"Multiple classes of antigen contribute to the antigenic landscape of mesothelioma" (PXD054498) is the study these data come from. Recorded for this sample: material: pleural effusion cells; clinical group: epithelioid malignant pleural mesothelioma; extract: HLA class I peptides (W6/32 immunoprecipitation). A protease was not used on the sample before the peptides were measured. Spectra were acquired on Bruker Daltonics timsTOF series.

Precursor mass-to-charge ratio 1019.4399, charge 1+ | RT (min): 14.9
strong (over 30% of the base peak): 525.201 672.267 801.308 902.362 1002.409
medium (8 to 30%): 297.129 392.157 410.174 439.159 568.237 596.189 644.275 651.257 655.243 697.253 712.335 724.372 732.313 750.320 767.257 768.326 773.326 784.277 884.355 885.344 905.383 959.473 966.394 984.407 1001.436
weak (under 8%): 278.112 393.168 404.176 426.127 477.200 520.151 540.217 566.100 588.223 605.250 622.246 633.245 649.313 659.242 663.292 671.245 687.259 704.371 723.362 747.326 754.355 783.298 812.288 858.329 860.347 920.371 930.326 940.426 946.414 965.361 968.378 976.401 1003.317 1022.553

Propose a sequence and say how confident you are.
- NHSADFETV (confidence 99%)

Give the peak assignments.
- y7, 768.326
- y8, 905.383
- b4, 410.174
- b5, 525.201
- b6, 672.267
- b7, 801.308
- b8, 902.362
- y6-H2O, 663.292
- y7-H2O, 750.320
- b4-H2O, 392.157
- b6-NH3, 655.243
- b7-H2O, 783.298
- b7-NH3, 784.277
- b8-H2O, 884.355
- a6, 644.275
- p-H2O, 1001.436
- p-NH3, 1002.409
- b8-H2O M+1, 885.344

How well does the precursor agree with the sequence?
Taking 1019.4429 as the calculated m/z, the error equals -2.9 ppm.

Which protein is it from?
Actin-related protein 2 (ACTR2, P61160), residues 205 to 213.